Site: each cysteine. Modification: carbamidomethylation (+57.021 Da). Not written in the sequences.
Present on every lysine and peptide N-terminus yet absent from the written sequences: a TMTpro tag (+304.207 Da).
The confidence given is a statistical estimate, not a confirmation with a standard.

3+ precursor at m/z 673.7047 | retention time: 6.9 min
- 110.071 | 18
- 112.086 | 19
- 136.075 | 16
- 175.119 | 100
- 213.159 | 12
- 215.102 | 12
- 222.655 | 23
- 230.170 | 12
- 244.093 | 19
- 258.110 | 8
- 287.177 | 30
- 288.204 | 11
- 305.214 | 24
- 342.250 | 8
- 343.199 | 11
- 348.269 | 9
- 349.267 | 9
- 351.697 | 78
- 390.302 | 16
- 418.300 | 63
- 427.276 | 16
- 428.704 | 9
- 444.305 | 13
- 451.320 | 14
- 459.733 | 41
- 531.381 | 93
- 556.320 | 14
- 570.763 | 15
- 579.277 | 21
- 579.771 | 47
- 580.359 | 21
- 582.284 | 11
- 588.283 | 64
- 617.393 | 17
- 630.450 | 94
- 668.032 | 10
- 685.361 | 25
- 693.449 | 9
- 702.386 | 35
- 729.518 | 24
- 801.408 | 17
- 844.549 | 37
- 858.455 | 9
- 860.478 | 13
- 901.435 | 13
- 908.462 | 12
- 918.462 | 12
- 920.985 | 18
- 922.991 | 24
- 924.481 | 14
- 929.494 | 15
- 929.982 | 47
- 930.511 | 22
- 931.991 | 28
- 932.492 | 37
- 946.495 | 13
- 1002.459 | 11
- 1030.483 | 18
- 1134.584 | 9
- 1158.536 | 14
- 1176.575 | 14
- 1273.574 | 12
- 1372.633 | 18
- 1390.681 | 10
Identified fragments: 112.09 -> R-NH3 immonium; 175.12 -> y(1); 213.16 -> internal LV; 215.10 -> internal VD; 222.66 -> y(3)(2+); 244.09 -> internal DQ; 258.11 -> internal QE; 287.18 -> y(4)(2+); 305.21 -> whole tag; 351.70 -> y(5)(2+); 390.30 -> a(1); 418.30 -> b(1); 427.28 -> y(3)-NH3; 444.31 -> y(3); 459.73 -> y(7)(2+); 531.38 -> b(2); 556.32 -> y(4)-NH3; 579.28 -> y(9)-H2O(2+); 579.77 -> y(9)-NH3(2+); 588.28 -> y(9)(2+); 630.45 -> b(3); 668.03 -> prec-NH3(3+); 685.36 -> y(5)-NH3; 702.39 -> y(5); 729.52 -> b(4); 801.41 -> y(13)(2+); 844.55 -> b(5); 901.44 -> y(7)-NH3; 918.46 -> y(7); 922.99 -> b(13)(2+); 1030.48 -> y(8)-NH3; 1158.54 -> y(9)-NH3; 1273.57 -> y(10)-NH3; 1372.63 -> y(11)-NH3
First choice: LLVVDQETDEELRR [99%]
Formula: C80[13C]7H148N22[15N]2O30
Bonds covered: 10 of 13
Protein: Na(+)/H(+) exchange regulatory cofactor NHE-RF2 (NHERF2, Q15599)
Location: 85-98
Observed mass: 2018.092 Da

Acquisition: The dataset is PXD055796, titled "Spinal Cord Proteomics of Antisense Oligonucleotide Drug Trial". Sample origin: Homo sapiens. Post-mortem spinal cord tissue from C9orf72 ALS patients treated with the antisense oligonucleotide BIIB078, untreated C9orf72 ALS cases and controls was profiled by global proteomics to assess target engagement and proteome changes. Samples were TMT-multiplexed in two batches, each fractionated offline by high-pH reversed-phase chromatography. Sample details: run type: fraction series; material: spinal cord tissue; extract: high-pH reversed-phase peptide fraction; fraction: 60. Proteins were proteolysed with trypsin. Acquired on Orbitrap Astral with HCD.